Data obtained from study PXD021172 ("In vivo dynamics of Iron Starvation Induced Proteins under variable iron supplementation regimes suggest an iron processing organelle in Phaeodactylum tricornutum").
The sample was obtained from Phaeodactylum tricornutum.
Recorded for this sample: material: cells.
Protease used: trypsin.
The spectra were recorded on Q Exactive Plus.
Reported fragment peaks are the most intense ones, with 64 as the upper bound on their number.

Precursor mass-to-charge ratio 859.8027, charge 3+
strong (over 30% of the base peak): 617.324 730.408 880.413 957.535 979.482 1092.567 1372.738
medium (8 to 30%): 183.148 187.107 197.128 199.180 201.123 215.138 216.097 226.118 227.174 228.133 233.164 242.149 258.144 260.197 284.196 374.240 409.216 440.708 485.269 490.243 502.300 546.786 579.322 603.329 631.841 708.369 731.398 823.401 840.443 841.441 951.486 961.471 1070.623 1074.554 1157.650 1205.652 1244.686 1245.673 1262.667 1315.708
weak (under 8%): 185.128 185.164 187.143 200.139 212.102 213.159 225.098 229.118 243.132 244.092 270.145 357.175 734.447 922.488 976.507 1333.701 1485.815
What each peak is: 185.128 is internal AL; 185.164 is internal VL-CO; 199.180 is internal LL-CO; 200.139 is internal VQ-CO; 201.123 is internal SL; 213.159 is internal VL; 215.138 is internal LE-CO; 216.097 is internal GAS; 225.098 is b2; 227.174 is internal LL; 228.133 is internal VQ; 229.118 is internal LD; 242.149 is internal QL; 243.132 is internal LE; 244.092 is internal DQ; 260.197 is y2; 284.196 is internal LGL; 357.175 is internal QLD; 374.240 is y3; 409.216 is b4; 440.708 is b9(2+); 485.269 is y4-NH3; 490.243 is b10(2+); 502.300 is y4; 546.786 is b11(2+); 579.322 is b6; 603.329 is b12(2+); 617.324 is y5; 631.841 is b13(2+); 708.369 is b7; 730.408 is y6; 823.401 is b8; 841.441 is y7-NH3; 880.413 is b9; 951.486 is a10; 957.535 is y8; 961.471 is b10-H2O; 979.482 is b10; 1070.623 is y9; 1074.554 is b11-H2O; 1092.567 is b11; 1157.650 is y10; 1205.652 is b12; 1244.686 is y11; 1262.667 is b13; 1315.708 is y12; 1333.701 is b14; 1372.738 is y13; 1485.815 is y14
Putative peptide: HSALGLEDGVLLGASSLVQLDQNLK
Est. probability: 99%
Theoretical neutral mass: 2576.3810 Da | Cleavages seen: 19 of 24 | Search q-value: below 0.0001 | Observed mass: 2576.386 Da | Order not fixed by the main ion series: H1-S2, A3-L4, G5-L6, V18-Q19, L24-K25